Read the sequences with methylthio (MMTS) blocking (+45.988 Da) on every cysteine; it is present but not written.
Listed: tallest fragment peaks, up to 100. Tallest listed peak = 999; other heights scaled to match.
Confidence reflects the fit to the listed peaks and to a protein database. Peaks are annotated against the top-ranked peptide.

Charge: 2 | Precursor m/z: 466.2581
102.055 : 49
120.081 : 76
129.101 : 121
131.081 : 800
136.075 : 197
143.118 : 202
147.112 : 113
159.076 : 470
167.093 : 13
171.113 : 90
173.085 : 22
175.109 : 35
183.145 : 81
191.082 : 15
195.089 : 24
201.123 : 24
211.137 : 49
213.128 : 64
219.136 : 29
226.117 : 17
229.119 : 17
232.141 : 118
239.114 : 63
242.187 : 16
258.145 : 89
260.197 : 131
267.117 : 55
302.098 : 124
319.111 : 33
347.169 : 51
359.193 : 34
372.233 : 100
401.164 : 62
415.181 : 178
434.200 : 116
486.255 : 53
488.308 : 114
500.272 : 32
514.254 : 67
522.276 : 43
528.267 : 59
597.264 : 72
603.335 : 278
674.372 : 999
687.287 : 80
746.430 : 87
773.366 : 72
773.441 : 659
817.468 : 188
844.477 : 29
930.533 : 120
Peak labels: {"y1 +K": 147.112, "y2 +L": 260.197, "y4 +DL": 488.308, "y5 +D": 603.335, "y6 +A": 674.372, "y7 +V": 773.441, "y8 +A": 844.477, "b2 +SA": 159.076, "b3 +V": 258.145, "y1-H2O": 129.101, "y2-H2O": 242.187, "a2": 131.081, "int(AV-CO)": 143.118, "int(AV)": 171.113, "int(DL-CO)": 201.123, "int(DL)": 229.119, "int(ADD)": 302.098, "int(VADD)": 401.164, "int(ADDL)": 415.181}
Best match: SAVADDLLK
Confidence in the match: 0.99
Mods: none
Precursor error: -0.6 ppm
Share of listed intensity explained: 68%
Protein: Metalloendopeptidase (Astl, A0AAD8D7Y6)
Precursor neutral mass: 930.502 Da
Order not fixed by the main ion series: D6-L7

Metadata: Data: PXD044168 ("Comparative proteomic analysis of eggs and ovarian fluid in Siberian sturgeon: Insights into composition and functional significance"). Biological source: Acipenser baerii. Protease for the digest: trypsin. Instrument = Orbitrap Exploris 480.